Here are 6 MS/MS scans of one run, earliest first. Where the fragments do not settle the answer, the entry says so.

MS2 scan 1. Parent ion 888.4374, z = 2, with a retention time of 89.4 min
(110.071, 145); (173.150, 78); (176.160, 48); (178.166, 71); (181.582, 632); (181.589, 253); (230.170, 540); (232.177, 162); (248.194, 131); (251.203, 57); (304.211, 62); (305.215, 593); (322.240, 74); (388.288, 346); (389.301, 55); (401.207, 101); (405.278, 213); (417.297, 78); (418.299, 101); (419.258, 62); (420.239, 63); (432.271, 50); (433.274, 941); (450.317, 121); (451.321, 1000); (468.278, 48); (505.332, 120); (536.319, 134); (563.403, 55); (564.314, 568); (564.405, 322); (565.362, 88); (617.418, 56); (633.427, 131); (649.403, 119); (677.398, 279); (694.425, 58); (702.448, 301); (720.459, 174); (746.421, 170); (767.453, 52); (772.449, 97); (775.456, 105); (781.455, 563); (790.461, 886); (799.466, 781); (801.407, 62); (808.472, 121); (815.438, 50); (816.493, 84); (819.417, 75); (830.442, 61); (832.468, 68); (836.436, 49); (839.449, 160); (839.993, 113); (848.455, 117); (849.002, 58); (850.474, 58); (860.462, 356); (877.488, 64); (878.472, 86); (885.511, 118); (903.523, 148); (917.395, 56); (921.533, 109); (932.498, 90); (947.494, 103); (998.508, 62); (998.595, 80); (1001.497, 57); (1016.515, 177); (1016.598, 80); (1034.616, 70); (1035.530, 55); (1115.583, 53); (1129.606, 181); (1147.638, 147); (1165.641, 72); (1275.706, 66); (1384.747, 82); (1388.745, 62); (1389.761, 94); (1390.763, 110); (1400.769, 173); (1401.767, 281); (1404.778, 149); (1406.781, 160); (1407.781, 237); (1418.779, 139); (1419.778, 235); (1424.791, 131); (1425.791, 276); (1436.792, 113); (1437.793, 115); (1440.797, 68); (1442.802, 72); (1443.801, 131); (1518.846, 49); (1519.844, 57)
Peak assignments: {"305.22": "tag ion", "401.21": "y_4-NH3^2+", "405.28": "a_1", "433.27": "b_1", "451.32": "y_1", "536.32": "a_2", "564.31": "b_2", "564.41": "y_2", "633.43": "y_3-H3PO4", "649.40": "a_3", "677.40": "b_3", "720.46": "y_4-H3PO4", "746.42": "b_4-H3PO4", "801.41": "y_4-NH3", "839.45": "parent-H3PO4^2+", "860.46": "b_5-H3PO4", "947.49": "b_6-H3PO4", "1001.50": "y_6-H3PO4"}
Candidate: [TMTpro]-QMLS[Phospho]NSS[Phospho]LK[TMTpro], highly likely, 90% or [TMTpro]-QMLSNS[Phospho]S[Phospho]LK[TMTpro], less likely, 10%

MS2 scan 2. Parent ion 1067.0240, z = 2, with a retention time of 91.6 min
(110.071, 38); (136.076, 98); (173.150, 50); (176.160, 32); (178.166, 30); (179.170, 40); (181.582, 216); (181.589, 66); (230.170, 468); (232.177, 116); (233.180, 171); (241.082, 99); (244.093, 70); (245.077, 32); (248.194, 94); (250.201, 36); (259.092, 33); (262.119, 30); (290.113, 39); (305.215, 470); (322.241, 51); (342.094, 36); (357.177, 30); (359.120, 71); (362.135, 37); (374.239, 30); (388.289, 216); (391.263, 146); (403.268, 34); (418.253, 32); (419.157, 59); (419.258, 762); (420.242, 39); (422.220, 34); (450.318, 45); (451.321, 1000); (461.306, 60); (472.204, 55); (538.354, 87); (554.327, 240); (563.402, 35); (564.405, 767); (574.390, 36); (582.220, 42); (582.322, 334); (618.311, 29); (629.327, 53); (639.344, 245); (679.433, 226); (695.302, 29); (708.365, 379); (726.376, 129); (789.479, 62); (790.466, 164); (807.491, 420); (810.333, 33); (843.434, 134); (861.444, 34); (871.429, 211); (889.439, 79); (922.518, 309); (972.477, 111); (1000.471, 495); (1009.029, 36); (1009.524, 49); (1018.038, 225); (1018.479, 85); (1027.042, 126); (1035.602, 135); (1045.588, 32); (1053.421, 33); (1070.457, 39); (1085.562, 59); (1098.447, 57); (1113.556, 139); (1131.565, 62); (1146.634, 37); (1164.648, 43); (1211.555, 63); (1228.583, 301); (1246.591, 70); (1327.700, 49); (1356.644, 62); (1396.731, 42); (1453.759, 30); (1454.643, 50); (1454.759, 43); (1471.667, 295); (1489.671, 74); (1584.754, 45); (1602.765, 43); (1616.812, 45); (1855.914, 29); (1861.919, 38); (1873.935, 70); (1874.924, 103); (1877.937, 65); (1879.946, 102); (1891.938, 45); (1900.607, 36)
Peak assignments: {"136.08": "imm(Y)", "244.09": "int(DQ)", "305.22": "tag ion", "357.18": "int(IDQ)", "359.12": "int(DQD)", "391.26": "a_1", "419.26": "b_1", "451.32": "y_1", "472.20": "int(IDQD)", "554.33": "a_2", "564.41": "y_2", "582.32": "b_2", "639.34": "b_3", "679.43": "y_3", "708.37": "b_4-H3PO4", "789.48": "y_4-H2O", "790.47": "y_4-NH3", "807.49": "y_4", "871.43": "b_5-H3PO4", "922.52": "y_5", "1000.47": "b_6-H3PO4", "1018.04": "parent-H3PO4^2+", "1035.60": "y_6", "1070.46": "a_6", "1098.45": "b_6", "1113.56": "b_7-H3PO4", "1146.63": "y_7-H2O", "1164.65": "y_7", "1228.58": "b_8-H3PO4", "1327.70": "y_8", "1356.64": "b_9-H3PO4", "1396.73": "y_9-H3PO4", "1453.76": "y_10-H3PO4", "1454.76": "y_10-H3PO4 isotope", "1471.67": "b_10-H3PO4", "1584.75": "b_11-H3PO4", "1616.81": "y_11-H3PO4"}
Candidate: [TMTpro]-NYGS[Phospho]YEIDQDIK[TMTpro], almost certain, 99%

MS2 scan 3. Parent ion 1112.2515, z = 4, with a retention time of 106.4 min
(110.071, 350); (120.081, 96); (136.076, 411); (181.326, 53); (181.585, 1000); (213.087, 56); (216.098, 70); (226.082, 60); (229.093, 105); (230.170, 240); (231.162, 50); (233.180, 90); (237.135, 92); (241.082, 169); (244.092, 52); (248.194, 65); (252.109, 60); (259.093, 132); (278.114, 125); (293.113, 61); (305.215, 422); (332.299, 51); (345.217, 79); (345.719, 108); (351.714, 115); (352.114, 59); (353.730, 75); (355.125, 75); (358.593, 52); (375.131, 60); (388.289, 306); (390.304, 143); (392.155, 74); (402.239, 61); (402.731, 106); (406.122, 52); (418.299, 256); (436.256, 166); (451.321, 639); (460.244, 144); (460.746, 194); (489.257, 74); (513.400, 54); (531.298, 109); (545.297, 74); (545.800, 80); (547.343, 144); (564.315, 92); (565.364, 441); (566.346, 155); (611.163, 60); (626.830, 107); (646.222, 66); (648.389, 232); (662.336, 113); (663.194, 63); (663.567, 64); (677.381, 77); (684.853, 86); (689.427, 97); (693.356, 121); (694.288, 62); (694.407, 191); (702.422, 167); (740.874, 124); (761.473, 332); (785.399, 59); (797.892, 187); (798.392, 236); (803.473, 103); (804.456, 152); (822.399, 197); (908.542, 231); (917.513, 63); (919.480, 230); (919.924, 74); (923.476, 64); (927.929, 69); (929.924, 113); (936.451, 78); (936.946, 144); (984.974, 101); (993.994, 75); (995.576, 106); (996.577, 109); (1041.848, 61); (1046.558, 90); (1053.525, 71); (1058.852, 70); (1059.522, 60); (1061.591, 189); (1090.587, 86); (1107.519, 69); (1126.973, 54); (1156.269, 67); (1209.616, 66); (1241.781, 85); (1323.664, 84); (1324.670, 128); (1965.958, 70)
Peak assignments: {"110.07": "imm(H)", "120.08": "imm(F)", "136.08": "imm(Y)", "231.16": "b_1^2+", "305.22": "tag ion", "345.22": "b_3^2+", "392.16": "int(YNN)", "402.73": "b_4^2+", "451.32": "y_1", "460.24": "b_5^2+", "545.30": "b_7^2+", "545.80": "b_7^2+ isotope", "566.35": "y_2", "626.83": "b_8^2+", "677.38": "y_3-NH3", "689.43": "b_3", "694.41": "y_3", "740.87": "b_10^2+", "797.89": "b_11^2+", "798.39": "b_11^2+ isotope", "804.46": "b_4", "919.48": "b_5", "923.48": "y_5", "927.93": "b_13-NH3^2+", "936.45": "b_13^2+", "936.95": "b_13^2+ isotope", "1107.52": "b_16-H3PO4^2+"}
Candidate: [TMTpro]-RIDDDGIYNNNYNIC[Carbamidomethyl]S[Phospho]FIHVDNNNEENDQDK[TMTpro], highly likely, 90%

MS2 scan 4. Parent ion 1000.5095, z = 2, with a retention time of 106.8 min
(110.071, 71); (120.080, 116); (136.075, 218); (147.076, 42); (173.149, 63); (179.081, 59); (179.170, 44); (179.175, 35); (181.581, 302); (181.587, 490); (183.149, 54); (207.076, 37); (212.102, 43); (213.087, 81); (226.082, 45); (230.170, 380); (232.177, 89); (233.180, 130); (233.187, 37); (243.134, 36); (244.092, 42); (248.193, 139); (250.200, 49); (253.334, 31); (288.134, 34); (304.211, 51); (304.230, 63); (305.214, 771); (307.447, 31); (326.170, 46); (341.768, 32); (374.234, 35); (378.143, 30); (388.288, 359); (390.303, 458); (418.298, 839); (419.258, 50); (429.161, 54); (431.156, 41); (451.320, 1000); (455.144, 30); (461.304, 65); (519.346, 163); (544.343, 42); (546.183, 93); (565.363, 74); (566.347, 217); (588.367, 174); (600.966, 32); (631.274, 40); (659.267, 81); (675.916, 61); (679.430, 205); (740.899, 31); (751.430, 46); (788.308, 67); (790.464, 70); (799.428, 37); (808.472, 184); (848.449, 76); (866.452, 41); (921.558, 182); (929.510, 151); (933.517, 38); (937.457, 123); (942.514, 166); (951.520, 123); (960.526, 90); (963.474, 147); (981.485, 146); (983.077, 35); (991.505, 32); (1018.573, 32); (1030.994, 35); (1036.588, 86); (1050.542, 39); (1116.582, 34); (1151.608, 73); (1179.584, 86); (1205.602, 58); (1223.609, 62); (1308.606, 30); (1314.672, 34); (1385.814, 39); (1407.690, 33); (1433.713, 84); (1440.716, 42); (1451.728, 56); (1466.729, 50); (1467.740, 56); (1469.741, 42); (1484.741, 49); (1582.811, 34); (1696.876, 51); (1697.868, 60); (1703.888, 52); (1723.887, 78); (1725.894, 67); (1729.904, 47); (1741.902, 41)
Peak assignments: {"136.08": "imm(Y)", "243.13": "int(IE)", "305.21": "tag ion", "390.30": "a_1", "418.30": "b_1", "451.32": "y_1", "519.35": "b_2", "566.35": "y_2", "588.37": "b_3-H3PO4", "679.43": "y_3", "751.43": "b_4-H3PO4", "790.46": "y_4-H2O", "808.47": "y_4", "866.45": "b_5-H3PO4", "921.56": "y_5", "951.52": "parent-H3PO4^2+", "981.49": "b_6-H3PO4", "991.51": "parent-H2O^2+", "1018.57": "y_6-H2O", "1036.59": "y_6", "1151.61": "y_7", "1223.61": "b_8-H3PO4", "1314.67": "y_8", "1451.73": "b_10-H3PO4", "1484.74": "y_10-H3PO4"}
Candidate: [TMTpro]-ITS[Phospho]YDDIELDK[TMTpro], almost certain, 99%

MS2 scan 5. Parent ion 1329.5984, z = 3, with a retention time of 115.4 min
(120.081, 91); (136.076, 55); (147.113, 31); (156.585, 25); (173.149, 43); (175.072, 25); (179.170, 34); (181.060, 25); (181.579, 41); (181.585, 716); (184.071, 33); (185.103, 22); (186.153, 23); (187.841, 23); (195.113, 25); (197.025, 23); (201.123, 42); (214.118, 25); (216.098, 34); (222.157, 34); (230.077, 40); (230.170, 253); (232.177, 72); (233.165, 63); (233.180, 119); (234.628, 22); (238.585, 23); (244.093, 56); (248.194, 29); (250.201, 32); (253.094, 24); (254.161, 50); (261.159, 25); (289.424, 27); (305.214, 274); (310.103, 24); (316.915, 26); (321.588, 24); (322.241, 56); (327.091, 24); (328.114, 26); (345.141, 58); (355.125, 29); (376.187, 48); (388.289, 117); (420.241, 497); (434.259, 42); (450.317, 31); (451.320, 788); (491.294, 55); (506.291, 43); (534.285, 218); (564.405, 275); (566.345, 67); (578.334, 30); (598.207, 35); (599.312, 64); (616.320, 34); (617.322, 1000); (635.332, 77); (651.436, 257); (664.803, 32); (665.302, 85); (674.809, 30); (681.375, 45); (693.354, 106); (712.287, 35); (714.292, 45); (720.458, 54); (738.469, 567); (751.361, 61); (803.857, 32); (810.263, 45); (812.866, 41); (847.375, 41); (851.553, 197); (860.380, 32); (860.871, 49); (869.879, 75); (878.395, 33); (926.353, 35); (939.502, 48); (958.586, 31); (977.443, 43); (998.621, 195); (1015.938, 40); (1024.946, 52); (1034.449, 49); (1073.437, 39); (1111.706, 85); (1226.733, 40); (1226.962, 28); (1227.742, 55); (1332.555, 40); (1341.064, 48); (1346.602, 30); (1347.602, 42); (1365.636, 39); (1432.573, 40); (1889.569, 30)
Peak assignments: {"120.08": "imm(F)", "136.08": "imm(Y)", "175.07": "int(SS)", "201.12": "int(IS)", "214.12": "int(NV)", "216.10": "int(NT)", "230.08": "int(ND)", "233.17": "int(IF-CO)", "244.09": "int(QD)", "254.16": "int(PR)", "261.16": "int(IF)", "305.21": "tag ion", "345.14": "int(TQD)", "376.19": "int(DIF)", "420.24": "b_1", "451.32": "y_1", "506.29": "a_2", "534.29": "b_2", "564.41": "y_2", "617.32": "b_3-H2O", "635.33": "b_3", "651.44": "y_3", "720.46": "y_4-H2O", "738.47": "y_4", "851.55": "y_5", "869.88": "b_12-NH3^2+", "878.40": "b_12^2+", "998.62": "y_6", "1111.71": "y_7", "1226.73": "y_8", "1227.74": "y_8 isotope", "1346.60": "b_9-H2O", "1347.60": "b_9-NH3"}
Candidate: [TMTpro]-DNTPRSC[Carbamidomethyl]NDYNNVNDS[Phospho]S[Phospho]NTQDIFISSLK[TMTpro], less likely, 20% or [TMTpro]-DNTPRS[Phospho]C[Carbamidomethyl]NDY[Phospho]NNVNDSSNTQDIFISSLK[TMTpro], less likely, 15% or [TMTpro]-DNT[Phospho]PRSC[Carbamidomethyl]NDY[Phospho]NNVNDSSNTQDIFISSLK[TMTpro], less likely, 15% or [TMTpro]-DNTPRSC[Carbamidomethyl]NDYNNVNDS[Phospho]SNT[Phospho]QDIFISSLK[TMTpro], less likely, 10%

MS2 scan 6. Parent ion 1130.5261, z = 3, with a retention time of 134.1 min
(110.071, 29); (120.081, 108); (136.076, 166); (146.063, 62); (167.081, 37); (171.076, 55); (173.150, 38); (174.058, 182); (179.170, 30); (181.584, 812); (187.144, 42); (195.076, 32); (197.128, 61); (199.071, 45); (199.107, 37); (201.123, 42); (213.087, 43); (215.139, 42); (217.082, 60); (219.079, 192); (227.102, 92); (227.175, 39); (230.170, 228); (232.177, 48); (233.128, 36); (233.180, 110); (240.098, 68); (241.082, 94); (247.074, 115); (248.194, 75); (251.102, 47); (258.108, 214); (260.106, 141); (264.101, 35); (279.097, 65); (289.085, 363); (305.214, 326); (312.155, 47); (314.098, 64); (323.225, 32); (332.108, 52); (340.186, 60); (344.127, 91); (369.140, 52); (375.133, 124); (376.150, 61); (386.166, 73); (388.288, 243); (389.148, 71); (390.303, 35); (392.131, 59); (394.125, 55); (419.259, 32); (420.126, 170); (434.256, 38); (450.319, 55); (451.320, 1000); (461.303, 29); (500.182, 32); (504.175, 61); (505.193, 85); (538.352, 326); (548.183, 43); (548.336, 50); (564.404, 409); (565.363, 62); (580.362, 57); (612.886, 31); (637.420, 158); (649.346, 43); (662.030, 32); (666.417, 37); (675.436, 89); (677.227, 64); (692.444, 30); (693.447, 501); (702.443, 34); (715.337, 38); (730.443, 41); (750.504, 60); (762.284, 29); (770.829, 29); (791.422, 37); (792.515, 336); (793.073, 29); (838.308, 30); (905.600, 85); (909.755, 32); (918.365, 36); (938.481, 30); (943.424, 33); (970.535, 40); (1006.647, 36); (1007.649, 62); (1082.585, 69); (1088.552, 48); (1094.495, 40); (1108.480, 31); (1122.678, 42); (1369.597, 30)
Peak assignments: {"136.08": "imm(Y)", "146.06": "a_1", "174.06": "b_1", "289.09": "b_2", "305.21": "tag ion", "314.10": "int(DDT-H2O)", "332.11": "int(DDT)", "375.13": "int(DMQ)", "386.17": "int(QEQ)", "389.15": "int(MQE)", "392.13": "a_3", "394.13": "int(DDY)", "420.13": "b_3", "451.32": "y_1", "504.18": "int(DMQE)", "548.18": "b_4", "564.40": "y_2", "675.44": "y_3-H2O", "677.23": "b_5", "693.45": "y_3", "715.34": "int(S[Phospho]DK[TMTpro])", "792.52": "y_4", "905.60": "y_5", "918.37": "b_7", "1006.65": "y_6"}
Candidate: [Acetyl]-MDMQEQIS[Phospho]DK[TMTpro]GADDYDDTLVELK[TMTpro], highly likely, 85% or [Acetyl]-MDMQEQISDK[TMTpro]GADDY[Phospho]DDTLVELK[TMTpro], less likely, 10%

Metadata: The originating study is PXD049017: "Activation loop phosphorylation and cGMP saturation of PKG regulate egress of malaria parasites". Organism(s): Plasmodium falciparum 3D7. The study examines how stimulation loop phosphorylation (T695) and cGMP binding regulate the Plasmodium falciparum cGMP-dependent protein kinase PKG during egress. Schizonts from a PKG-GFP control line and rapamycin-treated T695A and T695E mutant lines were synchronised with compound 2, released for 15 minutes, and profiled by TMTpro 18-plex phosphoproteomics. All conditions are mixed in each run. Experimental condition: strain: 3D7; material: schizonts; treatment: compound 2 for 2 h then washout for 15 min; extract: phosphopeptides (SMOAC TiO2 and Fe-NTA), high pH reversed-phase fraction; tmt mix: PKG-GFP control, pkg T695A and pkg T695E lines (rapamycin treated), 3 biological x 2 technical replicates; fraction: 4. Protease for the digest: trypsin. Instrument used: Orbitrap Eclipse. Fragmentation used: HCD.